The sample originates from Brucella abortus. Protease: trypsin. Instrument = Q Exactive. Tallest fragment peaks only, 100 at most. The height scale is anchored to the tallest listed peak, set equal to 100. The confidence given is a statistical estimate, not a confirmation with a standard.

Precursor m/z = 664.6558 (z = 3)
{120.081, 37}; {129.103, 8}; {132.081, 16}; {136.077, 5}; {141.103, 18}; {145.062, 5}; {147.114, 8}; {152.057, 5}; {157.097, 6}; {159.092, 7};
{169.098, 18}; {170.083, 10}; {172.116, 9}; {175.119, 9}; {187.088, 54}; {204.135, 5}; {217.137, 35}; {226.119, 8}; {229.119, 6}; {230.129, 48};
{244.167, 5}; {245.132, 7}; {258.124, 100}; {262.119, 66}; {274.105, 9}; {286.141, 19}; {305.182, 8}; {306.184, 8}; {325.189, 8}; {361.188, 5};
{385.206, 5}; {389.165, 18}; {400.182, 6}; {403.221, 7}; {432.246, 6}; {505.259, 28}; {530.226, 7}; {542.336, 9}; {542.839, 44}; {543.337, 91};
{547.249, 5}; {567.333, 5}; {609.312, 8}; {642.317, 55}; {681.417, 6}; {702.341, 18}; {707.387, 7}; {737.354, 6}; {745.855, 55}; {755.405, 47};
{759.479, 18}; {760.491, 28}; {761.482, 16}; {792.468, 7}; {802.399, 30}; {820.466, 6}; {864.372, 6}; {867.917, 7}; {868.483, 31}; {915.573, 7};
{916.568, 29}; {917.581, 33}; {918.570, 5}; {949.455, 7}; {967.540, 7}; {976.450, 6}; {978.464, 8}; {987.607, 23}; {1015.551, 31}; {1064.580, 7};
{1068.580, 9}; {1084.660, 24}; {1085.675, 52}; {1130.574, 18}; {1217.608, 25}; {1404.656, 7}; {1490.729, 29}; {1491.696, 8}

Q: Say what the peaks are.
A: b2 = 258.124, y13 2+ = 745.855, y5 = 642.317, a2 = 230.129, y6 = 755.405, imm F = 120.081, internal MI-CO = 217.137, y7 = 868.483, y8 = 1015.551, y14 2+ = 802.399, y13 = 1490.729, y4 = 505.259, y10 = 1217.608, b3 = 389.165, y12 2+ = 702.341, y9 = 1130.574, y1 = 175.119, internal SGE = 274.105, y10 2+ = 609.312, y15 2+ = 867.917, imm W = 159.092, internal MI = 245.132, y13-NH3 2+ = 737.354, internal SG = 145.062

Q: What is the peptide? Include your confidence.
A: AWMISGESDFLLHC[+57.0215]VAR
Reliability: 99%